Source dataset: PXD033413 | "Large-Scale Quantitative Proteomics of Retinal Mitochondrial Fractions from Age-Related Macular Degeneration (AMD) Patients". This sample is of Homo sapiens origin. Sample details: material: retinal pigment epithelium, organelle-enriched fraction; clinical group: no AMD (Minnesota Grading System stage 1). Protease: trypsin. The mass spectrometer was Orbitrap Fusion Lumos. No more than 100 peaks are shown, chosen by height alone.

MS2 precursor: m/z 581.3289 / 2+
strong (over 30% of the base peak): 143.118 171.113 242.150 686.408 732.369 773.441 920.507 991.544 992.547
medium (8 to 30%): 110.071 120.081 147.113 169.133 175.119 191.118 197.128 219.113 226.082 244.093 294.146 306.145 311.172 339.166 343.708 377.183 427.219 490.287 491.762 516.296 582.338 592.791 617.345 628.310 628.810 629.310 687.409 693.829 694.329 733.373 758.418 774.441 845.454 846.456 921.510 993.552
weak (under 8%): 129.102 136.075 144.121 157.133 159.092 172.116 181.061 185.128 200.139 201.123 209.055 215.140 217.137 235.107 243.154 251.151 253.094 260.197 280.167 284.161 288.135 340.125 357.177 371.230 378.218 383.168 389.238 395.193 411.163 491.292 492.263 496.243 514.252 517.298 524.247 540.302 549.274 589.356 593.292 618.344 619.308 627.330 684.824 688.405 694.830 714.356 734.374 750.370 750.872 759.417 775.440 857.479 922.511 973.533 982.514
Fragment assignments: y1 +K at 147.113, y2 +L at 260.197, y3 +E at 389.238, y4 +T at 490.287, y5 +V at 589.356, y6 +P at 686.408, y6^2 at 343.708, y7 +S at 773.441, y8 +F at 920.507, y9 +A at 991.544, b2 +AV at 171.113, b3 +A at 242.150, y1-H2O at 129.102, y3-H2O at 371.230, y7-H2O^2 at 378.218, y9-H2O at 973.533, a2 at 143.118, internal PV-CO at 169.133, internal AF-CO at 191.118, internal PV at 197.128, internal VT at 201.123, internal AF at 219.113, internal FS at 235.107, internal SPV at 284.161, internal AFS-H2O at 288.135, internal AFS at 306.145, internal PVTE at 427.219, internal PVTEL at 540.302, imm(F) at 120.081, a2 M+1 at 144.121, b2 M+1 at 172.116, b3 M+1 at 243.154, y4 M+1 at 491.292, y6 M+1 at 687.409, y7 M+1 at 774.441, y7 M+2 at 775.440, y8 M+1 at 921.510, y8 M+2 at 922.511, y9 M+1 at 992.547, y9 M+2 at 993.552
Peptide call: AVAFSPVTELK
Certainty: near certain, 99%
Calculated mass: 1160.6441 Da; Precursor mass error: -0.8 ppm; Taxon: Homo sapiens; Precursor neutral mass: 1160.643 Da; Residues the ladder does not order: A1-V2